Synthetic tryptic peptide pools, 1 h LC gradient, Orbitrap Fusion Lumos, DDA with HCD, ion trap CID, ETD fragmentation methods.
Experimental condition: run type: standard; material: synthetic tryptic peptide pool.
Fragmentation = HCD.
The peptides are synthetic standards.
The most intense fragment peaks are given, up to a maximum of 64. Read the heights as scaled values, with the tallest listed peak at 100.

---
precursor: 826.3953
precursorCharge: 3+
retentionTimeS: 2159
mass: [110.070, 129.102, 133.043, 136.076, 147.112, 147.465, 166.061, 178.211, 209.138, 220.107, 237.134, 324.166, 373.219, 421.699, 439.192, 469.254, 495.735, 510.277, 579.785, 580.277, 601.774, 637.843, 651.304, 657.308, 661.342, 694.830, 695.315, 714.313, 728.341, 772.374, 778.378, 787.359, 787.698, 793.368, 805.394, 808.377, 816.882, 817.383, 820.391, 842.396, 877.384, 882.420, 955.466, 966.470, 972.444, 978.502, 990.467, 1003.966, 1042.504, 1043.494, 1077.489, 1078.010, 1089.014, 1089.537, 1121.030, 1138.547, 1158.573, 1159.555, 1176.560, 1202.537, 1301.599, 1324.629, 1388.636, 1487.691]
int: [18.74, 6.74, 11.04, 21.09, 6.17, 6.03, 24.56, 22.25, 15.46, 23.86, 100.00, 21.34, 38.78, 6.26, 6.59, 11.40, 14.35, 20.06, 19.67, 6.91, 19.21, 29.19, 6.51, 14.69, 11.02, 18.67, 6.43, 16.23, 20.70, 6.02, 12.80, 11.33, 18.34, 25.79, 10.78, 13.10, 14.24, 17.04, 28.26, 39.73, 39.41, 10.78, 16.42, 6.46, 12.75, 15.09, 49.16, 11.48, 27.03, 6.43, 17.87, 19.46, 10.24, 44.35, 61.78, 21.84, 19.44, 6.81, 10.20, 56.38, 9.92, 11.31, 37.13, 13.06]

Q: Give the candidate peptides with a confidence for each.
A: VHSFGGEYLVSVC[Carbamidomethyl]SINAM[Oxidation]HPTR
Reliability: 0.99

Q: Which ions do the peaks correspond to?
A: imm. H = 110.070, imm. C(cam) = 133.043, imm. Y = 136.076, a2 = 209.138, b2 = 237.134, b3 = 324.166, y3 = 373.219, y7^2 = 421.699, b8^2 = 439.192, b9^2 = 495.735, y4 = 510.277, b11-18^2 = 579.785, y10^2 = 601.774, y11^2 = 651.304, y5 = 657.308, y12^2 = 694.830, b7 = 714.313, y6 = 728.341, y21^3 = 793.368, precursor-18^3 = 820.391, y7 = 842.396, b8 = 877.384, y15^2 = 882.420, y8 = 955.466, y17-18^2 = 966.470, b9-18 = 972.444, y9-64 = 978.502, b9 = 990.467, y18^2 = 1003.966, y9 = 1042.504, y9 M+1 = 1043.494, y19^2 = 1077.489, y20-64^2 = 1089.014, b10 = 1089.537, y20^2 = 1121.030, y10-64 = 1138.547, b11-18 = 1158.573, b11 = 1176.560, y10 = 1202.537, y11 = 1301.599, y12-64 = 1324.629, y12 = 1388.636, y13 = 1487.691